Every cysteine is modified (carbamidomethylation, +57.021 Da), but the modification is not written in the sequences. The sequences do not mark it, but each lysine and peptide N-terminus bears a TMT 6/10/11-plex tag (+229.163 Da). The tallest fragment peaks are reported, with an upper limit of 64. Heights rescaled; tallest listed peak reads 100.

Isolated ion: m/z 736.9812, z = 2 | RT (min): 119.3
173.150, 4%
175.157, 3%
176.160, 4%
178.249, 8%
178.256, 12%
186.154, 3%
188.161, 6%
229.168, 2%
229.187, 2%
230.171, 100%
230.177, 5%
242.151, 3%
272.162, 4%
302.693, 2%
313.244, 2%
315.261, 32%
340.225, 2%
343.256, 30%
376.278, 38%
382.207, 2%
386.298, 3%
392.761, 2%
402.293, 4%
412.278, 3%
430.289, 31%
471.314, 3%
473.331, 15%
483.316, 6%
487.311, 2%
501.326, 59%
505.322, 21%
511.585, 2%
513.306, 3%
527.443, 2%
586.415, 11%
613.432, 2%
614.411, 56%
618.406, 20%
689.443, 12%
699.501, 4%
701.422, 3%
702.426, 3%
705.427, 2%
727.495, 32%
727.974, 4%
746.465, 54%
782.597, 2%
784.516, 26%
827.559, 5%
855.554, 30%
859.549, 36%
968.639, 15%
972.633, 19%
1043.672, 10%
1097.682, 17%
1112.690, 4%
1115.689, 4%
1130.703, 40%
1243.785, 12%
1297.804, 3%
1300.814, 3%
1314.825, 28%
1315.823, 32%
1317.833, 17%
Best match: ISALLGALEK
Estimated probability: 99%
Calculated monoisotopic mass: 1471.9380 Da
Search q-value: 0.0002
From protein: Transcriptional regulator, MarR family (Dhaf_2360, B8FTF6)
Location: 72-81
Protein's organism: Desulfitobacterium hafniense
Observed mass: 1471.948 Da
Order not fixed by the main ion series: none
Assigned peaks: 230.171 [whole tag] | 242.151 [int LGA] | 272.162 [int SAL] | 315.261 [a1] | 343.256 [b1] | 376.278 [y1] | 402.293 [a2] | 412.278 [b2-18] | 430.289 [b2] | 473.331 [a3] | 483.316 [b3-18] | 487.311 [y2-18] | 501.326 [b3] | 505.322 [y2] | 586.415 [a4] | 614.411 [b4] | 618.406 [y3] | 689.443 [y4] | 699.501 [a5] | 727.495 [b5] | 727.974 [precursor-18^2+] | 746.465 [y5] | 784.516 [b6] | 827.559 [a7] | 855.554 [b7] | 859.549 [y6] | 968.639 [b8] | 972.633 [y7] | 1043.672 [y8] | 1097.682 [b9] | 1112.690 [y9-18] | 1130.703 [y9]

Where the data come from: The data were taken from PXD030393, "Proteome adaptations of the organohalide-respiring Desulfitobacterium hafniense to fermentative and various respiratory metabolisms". Origin (species): Desulfitobacterium hafniense DCB-2. Sample details: strain: DCB-2; material: cells; extract: OFF-Gel peptide fraction; fraction: 07. Digestion: trypsin. MS/MS on Orbitrap Fusion Lumos, fragmentation by HCD.